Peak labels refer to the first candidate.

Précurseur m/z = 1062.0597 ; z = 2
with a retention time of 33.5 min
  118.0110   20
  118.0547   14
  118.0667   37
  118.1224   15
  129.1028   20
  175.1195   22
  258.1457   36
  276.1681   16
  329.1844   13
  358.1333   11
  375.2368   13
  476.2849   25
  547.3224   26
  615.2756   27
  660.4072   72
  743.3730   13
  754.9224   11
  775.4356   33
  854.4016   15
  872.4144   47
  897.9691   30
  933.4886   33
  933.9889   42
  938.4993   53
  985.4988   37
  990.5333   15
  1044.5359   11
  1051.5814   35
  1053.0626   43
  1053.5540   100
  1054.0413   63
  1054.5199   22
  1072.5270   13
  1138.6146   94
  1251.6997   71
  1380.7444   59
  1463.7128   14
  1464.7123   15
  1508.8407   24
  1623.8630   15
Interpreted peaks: 175.1195 is y1 +R, 276.1681 is y2 +T, 375.2368 is y3 +V, 476.2849 is y4 +T, 547.3224 is y5 +A, 660.4072 is y6 +L, 775.4356 is y7 +D, 938.4993 is y8 +Y, 1051.5814 is y9 +L, 1138.6146 is y10 +S, 1251.6997 is y11 +L, 1380.7444 is y12 +E, 1508.8407 is y13 +K, 754.9224 is y13++, 1623.8630 is y14 +D, 897.9691 is y16++ +GN, 933.4886 is y17++ +A, 258.1457 is b3 +SGL, 329.1844 is b4 +A, 615.2756 is b7 +GND, 743.3730 is b8 +K, 872.4144 is b9 +E, 985.4988 is b10 +L, 1072.5270 is b11 +S, 1463.7128 is b14 +LYD, 854.4016 is b9-H2O, 1054.5199 is b11-H2O, 1044.5359 is a11, 1053.5540 is precursor-NH3++, 933.9889 is y17++ 13C, 1464.7123 is b14 13C
Peptide: SGLAGNDKELSLYDLATVTR - 99%
Chemical formula: C91H151N25O33
Intensity explained: 81%
Backbone bonds with an ion: 16 of 19
Order taken from the database: S1-L3, G5-N6

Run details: The study's record names Nitratidesulfovibrio vulgaris str. Hildenborough and Methanococcus maripaludis S2. Proteins were subjected to digestion with trypsin. Spectra were recorded on Orbitrap Exploris 480 using HCD fragmentation.